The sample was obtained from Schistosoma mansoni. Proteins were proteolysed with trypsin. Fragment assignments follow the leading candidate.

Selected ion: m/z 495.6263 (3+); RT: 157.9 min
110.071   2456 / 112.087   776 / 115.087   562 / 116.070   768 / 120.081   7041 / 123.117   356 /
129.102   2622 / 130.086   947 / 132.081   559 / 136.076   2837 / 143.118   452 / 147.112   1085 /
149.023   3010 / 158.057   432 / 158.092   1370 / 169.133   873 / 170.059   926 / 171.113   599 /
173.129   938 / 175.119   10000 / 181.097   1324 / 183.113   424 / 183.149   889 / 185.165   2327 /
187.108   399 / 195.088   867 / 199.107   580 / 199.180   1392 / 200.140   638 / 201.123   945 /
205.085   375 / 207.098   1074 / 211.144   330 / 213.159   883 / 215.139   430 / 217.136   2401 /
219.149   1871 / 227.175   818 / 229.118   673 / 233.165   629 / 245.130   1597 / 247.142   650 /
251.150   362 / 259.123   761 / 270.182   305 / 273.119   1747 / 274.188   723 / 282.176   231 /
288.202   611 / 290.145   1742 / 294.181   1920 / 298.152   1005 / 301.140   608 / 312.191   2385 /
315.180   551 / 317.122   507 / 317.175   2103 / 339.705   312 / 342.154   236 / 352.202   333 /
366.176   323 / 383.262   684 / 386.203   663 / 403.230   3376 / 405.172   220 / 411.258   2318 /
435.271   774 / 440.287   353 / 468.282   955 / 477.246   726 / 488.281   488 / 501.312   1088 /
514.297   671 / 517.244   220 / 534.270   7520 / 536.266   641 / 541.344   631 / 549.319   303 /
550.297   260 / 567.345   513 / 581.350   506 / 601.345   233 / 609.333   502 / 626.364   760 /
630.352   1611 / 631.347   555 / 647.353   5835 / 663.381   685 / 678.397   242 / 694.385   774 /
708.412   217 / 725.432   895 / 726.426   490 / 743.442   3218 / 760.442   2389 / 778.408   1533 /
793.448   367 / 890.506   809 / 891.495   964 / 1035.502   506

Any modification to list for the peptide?
No, nothing to report.

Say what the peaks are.
immonium R-NH3 112.087, b2^2 158.092, y1 175.119, y4-NH3^2 259.123, y2-NH3 273.119, y2 290.145, int PTL-H2O 294.181, b2-NH3 298.152, int PTL 312.191, b2 315.180, y3-NH3 386.203, y3 403.230, int PTLV 411.258, int KPTL 440.287, y4-NH3 517.244, y4 534.270, b5-NH3 609.333, b5 626.364, y5 647.353, b6-NH3 708.412, b6 725.432, y6 760.442

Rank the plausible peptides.
WKPTLVLLMIDR (high)

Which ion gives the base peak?
m/z 175.119 is labelled y1, which refers to the last residue (R), charge 1+.

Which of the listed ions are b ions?
b2, b5 and b6.

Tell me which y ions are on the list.
y1, y2, y3, y4, y5 and y6.

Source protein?
Actin-related protein 2/3 complex subunit (A0A5K4F1Q8), residues 91 to 102.